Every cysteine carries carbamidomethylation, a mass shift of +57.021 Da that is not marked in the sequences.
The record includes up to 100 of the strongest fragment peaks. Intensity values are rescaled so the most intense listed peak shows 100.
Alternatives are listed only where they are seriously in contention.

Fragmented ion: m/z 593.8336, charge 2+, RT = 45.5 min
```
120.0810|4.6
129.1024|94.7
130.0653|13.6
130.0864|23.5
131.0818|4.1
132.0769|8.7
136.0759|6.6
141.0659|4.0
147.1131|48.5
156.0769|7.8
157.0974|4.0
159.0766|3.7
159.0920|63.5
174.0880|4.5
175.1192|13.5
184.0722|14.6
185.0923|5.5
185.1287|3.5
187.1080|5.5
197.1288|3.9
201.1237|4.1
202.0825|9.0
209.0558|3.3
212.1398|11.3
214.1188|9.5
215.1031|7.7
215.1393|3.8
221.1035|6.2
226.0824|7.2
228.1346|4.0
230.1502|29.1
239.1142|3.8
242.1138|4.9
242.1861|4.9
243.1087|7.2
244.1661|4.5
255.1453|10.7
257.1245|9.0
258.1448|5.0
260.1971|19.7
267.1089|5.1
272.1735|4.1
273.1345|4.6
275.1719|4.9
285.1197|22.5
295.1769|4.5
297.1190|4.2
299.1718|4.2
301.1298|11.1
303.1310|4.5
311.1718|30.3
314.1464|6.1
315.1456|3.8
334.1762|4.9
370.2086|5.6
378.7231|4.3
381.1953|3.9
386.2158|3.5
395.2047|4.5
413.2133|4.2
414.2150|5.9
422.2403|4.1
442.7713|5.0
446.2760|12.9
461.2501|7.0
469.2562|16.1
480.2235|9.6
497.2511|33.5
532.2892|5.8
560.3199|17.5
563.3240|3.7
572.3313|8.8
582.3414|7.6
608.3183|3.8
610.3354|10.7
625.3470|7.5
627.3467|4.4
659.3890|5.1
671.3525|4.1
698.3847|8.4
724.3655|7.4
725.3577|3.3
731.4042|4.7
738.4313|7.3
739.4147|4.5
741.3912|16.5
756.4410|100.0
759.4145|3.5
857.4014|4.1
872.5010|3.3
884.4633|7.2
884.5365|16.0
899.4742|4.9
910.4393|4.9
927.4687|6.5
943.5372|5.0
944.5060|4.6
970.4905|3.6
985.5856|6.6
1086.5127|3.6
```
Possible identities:
#1 [+43.0058]-GTTKPVNWLK (high)
Molecular formula: C54H87N15O15
Intensity explained: 66%
Protein's organism: Homo sapiens
Residues the ladder does not order: G1-T2
Matched peaks:
129.1024,y1-H2O
130.0864,y1-NH3
147.1131,y1
159.0920,Imm-W
174.0880,a2
184.0722,b2-H2O
197.1288,PV internal
202.0825,b2
212.1398,TK-H2O internal
214.1188,VN internal
230.1502,TK internal
242.1861,y2-H2O
260.1971,y2
273.1345,NW-CO internal
285.1197,b3-H2O
301.1298,NW internal
303.1310,b3
311.1718,PVN internal
370.2086,y6-NH3 2+
378.7231,y6 2+
413.2133,b4-H2O
414.2150,NWL internal
442.7713,y7 2+
446.2760,y3
497.2511,PVNW internal
560.3199,y4
610.3354,PVNWL internal
627.3467,b6
659.3890,y5
724.3655,b7-NH3
739.4147,y6-NH3
741.3912,b7
756.4410,y6
884.5365,y7
899.4742,a8
910.4393,b8-NH3
927.4687,b8
985.5856,y8

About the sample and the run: The specimen is from Homo sapiens. The sample: clinical group: histologically normal; time: adult; material: CD4+ T cells; extract: basic reversed-phase peptide fractionation; method: basic reversed-phase fractionation, LTQ Orbitrap Elite; fraction: 11. Digest: trypsin. Ions fragmented via HCD.